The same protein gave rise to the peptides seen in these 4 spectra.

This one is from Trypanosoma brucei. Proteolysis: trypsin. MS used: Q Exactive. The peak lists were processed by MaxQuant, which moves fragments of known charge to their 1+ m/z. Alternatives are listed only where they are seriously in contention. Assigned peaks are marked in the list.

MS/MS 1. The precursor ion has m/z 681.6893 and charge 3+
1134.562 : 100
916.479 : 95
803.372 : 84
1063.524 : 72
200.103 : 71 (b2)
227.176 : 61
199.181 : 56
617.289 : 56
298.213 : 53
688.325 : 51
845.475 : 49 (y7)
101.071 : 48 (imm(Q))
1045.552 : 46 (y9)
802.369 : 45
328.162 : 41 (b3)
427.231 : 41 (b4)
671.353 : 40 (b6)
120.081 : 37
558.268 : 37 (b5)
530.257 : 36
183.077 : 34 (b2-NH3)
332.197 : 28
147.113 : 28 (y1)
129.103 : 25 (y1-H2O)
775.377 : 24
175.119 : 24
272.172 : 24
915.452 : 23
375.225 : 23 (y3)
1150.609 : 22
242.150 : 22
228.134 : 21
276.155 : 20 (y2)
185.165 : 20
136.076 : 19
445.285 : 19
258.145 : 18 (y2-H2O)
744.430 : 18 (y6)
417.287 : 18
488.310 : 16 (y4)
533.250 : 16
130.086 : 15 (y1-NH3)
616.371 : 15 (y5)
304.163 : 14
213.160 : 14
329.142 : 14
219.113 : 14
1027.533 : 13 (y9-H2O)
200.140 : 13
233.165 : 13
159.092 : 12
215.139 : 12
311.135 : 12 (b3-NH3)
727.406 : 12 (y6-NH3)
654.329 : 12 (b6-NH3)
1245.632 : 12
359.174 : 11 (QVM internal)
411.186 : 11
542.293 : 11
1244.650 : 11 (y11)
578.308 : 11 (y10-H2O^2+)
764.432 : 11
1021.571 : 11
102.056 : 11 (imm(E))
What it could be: {"AQQVMLQAQEATQQLVEK": "secure"}

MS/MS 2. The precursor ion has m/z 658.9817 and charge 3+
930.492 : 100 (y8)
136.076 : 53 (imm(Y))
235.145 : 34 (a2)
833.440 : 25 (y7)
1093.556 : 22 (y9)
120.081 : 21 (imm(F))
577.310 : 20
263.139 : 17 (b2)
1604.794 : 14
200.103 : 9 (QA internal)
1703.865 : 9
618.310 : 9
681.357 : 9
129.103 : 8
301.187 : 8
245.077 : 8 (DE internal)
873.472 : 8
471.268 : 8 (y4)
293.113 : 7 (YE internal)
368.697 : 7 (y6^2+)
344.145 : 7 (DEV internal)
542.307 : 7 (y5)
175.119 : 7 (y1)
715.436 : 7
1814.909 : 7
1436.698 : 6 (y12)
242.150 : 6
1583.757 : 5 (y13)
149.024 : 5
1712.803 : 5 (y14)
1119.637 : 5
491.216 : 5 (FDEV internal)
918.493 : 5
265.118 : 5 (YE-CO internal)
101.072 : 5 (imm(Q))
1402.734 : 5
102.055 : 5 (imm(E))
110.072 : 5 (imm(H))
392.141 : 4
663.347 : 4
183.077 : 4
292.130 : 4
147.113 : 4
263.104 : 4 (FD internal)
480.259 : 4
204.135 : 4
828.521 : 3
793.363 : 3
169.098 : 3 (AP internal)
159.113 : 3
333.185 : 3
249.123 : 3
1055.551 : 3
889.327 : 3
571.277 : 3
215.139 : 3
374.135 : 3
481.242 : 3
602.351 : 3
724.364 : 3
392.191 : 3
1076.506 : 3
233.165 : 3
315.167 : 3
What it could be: {"VYEFDEVYPPH[Carbamidomethyl]APQAR": "probable"}

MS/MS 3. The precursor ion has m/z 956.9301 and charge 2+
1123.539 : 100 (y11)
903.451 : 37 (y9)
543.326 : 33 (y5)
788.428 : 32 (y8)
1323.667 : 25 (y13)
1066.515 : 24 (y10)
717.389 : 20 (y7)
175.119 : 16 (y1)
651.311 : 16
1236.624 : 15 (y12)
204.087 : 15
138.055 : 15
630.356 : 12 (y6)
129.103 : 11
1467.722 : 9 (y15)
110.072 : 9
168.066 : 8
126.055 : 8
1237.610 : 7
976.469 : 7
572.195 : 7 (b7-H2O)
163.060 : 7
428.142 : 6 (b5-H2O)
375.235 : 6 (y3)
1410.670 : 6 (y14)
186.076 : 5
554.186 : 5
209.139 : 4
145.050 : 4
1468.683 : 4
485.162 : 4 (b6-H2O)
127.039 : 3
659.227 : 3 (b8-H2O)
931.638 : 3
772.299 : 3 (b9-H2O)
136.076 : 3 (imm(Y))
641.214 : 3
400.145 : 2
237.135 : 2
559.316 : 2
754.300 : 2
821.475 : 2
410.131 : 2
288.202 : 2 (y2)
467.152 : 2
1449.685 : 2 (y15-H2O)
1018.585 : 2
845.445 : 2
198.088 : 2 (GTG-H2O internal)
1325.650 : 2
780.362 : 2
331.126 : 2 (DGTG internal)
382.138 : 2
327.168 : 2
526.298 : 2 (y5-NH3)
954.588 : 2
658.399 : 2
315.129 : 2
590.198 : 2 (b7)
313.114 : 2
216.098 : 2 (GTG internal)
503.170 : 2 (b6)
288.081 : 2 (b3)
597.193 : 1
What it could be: {"GDDGTGSSLGYDASSPASLR": "secure"}

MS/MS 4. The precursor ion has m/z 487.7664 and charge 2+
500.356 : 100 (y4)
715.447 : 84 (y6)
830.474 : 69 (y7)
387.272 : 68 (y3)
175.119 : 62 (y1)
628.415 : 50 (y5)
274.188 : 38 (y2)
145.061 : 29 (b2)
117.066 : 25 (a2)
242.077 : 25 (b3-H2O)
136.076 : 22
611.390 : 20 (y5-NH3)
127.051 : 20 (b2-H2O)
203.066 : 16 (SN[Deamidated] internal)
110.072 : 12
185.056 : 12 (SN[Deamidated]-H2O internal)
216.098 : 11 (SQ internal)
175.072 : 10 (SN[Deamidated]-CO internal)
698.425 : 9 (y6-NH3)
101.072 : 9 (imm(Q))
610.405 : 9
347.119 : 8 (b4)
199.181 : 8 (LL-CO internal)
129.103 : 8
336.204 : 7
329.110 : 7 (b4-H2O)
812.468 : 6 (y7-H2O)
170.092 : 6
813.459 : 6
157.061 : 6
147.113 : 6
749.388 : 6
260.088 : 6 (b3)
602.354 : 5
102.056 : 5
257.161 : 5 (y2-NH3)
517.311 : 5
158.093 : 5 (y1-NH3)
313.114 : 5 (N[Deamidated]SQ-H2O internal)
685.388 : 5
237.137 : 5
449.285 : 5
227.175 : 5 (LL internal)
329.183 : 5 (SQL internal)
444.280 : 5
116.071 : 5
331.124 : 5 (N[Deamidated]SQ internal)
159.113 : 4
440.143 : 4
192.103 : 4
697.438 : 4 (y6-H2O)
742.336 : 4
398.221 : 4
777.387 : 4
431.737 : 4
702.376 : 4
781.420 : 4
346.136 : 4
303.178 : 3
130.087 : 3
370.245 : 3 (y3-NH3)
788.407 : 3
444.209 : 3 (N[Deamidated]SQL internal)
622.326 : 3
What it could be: {"GSN[Deamidated]SQLLVR": "secure"}

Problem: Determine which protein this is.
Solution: Kinesin-like protein (Tb10.61.1750, Q388B7).

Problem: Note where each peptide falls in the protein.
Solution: GDDGTGSSLGYDASSPASLR (148-167), AQQVMLQAQEATQQLVEK (296-313), GSNSQLLVR (456-464), VYEFDEVYPPHAPQAR (531-546).

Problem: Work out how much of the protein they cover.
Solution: Coverage = 63/820 residues = 8%.